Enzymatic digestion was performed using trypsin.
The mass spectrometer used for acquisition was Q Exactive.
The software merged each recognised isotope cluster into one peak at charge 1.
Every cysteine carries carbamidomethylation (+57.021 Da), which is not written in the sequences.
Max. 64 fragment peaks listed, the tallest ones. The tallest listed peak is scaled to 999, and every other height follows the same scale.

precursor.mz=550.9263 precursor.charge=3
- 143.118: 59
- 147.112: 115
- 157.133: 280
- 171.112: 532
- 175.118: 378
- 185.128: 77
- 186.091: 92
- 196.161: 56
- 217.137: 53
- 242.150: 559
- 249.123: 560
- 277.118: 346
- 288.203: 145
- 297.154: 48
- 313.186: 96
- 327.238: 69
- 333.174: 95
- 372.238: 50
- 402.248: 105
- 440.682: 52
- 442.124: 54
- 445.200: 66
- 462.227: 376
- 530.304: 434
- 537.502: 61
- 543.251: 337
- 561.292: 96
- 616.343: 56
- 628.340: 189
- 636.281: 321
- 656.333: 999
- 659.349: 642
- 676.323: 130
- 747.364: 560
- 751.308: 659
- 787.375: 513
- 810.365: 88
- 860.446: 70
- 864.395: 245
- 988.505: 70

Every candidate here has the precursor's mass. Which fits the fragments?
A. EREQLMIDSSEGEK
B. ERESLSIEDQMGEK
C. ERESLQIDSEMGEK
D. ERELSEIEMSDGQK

The answer is A. How many b and y ions does each candidate match? 8 for A, 2 for B, 2 for C and 1 for D.

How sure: 99%
Matched peaks:
147.112  y1
333.174  y3
636.281  y6
751.308  y7
864.395  y8
543.251  b4
656.333  b5
787.375  b6
628.340  a5